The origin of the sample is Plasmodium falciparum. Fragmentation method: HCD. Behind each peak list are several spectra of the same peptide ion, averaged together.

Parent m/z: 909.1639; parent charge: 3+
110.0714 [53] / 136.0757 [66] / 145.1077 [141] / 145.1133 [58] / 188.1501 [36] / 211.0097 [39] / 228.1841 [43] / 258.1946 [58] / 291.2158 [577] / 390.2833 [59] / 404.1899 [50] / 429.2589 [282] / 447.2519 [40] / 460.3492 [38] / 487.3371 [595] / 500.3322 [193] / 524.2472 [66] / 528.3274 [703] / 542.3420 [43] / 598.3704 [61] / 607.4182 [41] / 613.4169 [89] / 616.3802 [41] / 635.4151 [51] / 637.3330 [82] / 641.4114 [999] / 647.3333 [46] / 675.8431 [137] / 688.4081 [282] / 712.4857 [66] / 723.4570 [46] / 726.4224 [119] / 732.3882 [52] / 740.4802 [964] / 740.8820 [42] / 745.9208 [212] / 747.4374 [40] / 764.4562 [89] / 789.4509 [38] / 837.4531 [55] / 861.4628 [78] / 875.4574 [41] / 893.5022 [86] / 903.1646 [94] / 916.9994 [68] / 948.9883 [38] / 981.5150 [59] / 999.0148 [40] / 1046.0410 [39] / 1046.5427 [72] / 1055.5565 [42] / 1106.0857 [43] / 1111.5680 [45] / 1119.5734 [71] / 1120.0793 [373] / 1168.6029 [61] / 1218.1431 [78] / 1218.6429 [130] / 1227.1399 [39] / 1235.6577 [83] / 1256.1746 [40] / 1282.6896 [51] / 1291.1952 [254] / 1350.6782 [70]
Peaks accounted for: 291.2158 = y1 +K(+144.10); 390.2833 = y2 +V; 487.3371 = y3 +P; 616.3802 = y4 +E; 688.4081 = y10 2+; 745.9208 = y11 2+ +D; 916.9994 = y14 2+ +LND; 981.5150 = y15 2+ +E; 1046.0410 = y16 2+ +E; 1119.5734 = y17 2+ +F; 837.4531 = y18 3+ +K(+144.10); 635.4151 = b3 +(+144.10)-AK(+144.10)F; 764.4562 = b4 +E; 893.5022 = b5 +E; 447.2519 = b5 2+; 1235.6577 = b8 +LND; 1350.6782 = b9 +D; 675.8431 = b9 2+; 732.3882 = b10 2+ +L; 999.0148 = b14 2+; 1055.5565 = b15 2+ +L; 1120.0793 = b16 2+ +E; 1168.6029 = b17 2+ +P; 1218.1431 = b18 2+ +V; 598.3704 = y4-H2O; 1111.5680 = b16-NH3 2+; 188.1501 = a1; 460.3492 = a2; 607.4182 = a3; 903.1646 = precursor-H2O 3+; 145.1077 = whole tag; 1046.5427 = y16 2+ 13C; 1218.6429 = b18 2+ 13C
Plausible peptides:
- (+144.10)-AK(+144.10)FEELNDDLFRETLEPVK(+144.10) (0.99)
PTMs: an iTRAQ 4-plex tag on the N-terminus, an iTRAQ 4-plex tag on K2 and an iTRAQ 4-plex tag on K19
Monoisotopic mass: 2724.4700 Da
Intensity explained: 45%
Order not shown by the fragments: L6-D8, F11-T14